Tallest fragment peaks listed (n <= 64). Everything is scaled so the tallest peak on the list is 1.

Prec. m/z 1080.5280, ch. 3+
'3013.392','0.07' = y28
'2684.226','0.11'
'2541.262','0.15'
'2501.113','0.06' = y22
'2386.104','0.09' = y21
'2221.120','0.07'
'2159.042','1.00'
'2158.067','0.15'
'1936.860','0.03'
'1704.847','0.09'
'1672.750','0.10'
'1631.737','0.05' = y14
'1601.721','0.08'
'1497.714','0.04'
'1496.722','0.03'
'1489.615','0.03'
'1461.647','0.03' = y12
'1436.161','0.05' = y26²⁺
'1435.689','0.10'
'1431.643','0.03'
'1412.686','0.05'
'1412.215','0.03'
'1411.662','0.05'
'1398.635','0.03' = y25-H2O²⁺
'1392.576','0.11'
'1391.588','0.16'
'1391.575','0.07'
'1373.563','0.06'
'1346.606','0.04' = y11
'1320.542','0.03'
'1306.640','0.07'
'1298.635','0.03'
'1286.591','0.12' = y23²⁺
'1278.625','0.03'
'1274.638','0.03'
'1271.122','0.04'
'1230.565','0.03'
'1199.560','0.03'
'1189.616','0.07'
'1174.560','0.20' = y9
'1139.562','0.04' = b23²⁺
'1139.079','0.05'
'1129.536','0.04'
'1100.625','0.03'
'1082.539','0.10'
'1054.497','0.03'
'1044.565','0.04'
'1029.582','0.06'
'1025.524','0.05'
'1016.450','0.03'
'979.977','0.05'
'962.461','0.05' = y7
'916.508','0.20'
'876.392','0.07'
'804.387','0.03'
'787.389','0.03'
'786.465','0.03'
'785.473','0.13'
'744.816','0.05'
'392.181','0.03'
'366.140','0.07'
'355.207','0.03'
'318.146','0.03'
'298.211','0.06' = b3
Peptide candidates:
- LLAAGQ[Deamidated]LADALSQFHAAVDGDPDNYIAYYR (medium, 75%)
- LLAAGQLADALSQFHAAVDGDPDNYIAYYR with an M+1 precursor (very low, 10%)
From protein: DnaJ homolog subfamily C member 3 (Dnajc3, Q91YW3); Location: 47-76; Organism: Mus musculus; Observed mass: 3238.562 Da

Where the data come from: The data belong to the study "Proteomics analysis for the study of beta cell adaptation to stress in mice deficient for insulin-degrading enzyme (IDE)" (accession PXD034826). Organism of origin: Mus musculus. Sample conditions: strain: NOD; material: pancreatic islets. Digest: trypsin. MS used: timsTOF. The peak lists were processed by MaxQuant, which moves fragments of known charge to their 1+ m/z.